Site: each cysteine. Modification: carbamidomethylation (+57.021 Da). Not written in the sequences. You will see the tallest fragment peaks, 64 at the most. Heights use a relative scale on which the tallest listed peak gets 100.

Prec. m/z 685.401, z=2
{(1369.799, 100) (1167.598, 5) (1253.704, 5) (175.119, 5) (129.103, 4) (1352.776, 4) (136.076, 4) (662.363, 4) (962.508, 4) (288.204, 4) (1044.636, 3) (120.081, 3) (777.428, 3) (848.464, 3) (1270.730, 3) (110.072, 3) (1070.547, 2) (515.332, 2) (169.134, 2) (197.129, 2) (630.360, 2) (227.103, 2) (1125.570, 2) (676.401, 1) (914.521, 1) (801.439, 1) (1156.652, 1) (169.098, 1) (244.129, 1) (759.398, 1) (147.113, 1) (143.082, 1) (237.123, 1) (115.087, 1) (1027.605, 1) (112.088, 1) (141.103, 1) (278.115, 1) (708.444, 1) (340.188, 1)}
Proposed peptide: VPELLRPYLGGR, probable, 90%
Intensity explained: 71%
Cleavages seen: 5 of 11
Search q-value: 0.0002
Source protein: Serine--tRNA ligase (serS, A0ABY3Z2B6)
Fragment annotation:
- 175.119: y1
- 662.363: y6
- 1044.636: y9
- 1270.730: y11
- 197.129: b2
- 708.444: b6
- 801.439: y7-NH3
- 914.521: y8-NH3
- 1027.605: y9-NH3
- 1156.652: y10-NH3
- 1253.704: y11-NH3
- 169.134: a2
- 676.401: p-H2O^2
- 1369.799: p
- 112.088: imm. R-NH3
- 136.076: imm. Y

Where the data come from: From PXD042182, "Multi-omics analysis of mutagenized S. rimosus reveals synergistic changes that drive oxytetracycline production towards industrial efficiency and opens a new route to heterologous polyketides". Species sampled: Streptomyces rimosus subsp. rimosus. Sample details: material: cells. The protease here was trypsin. Instrument used: Q Exactive HF. Where isotope peaks gave a fragment's charge, it was converted to its singly charged m/z.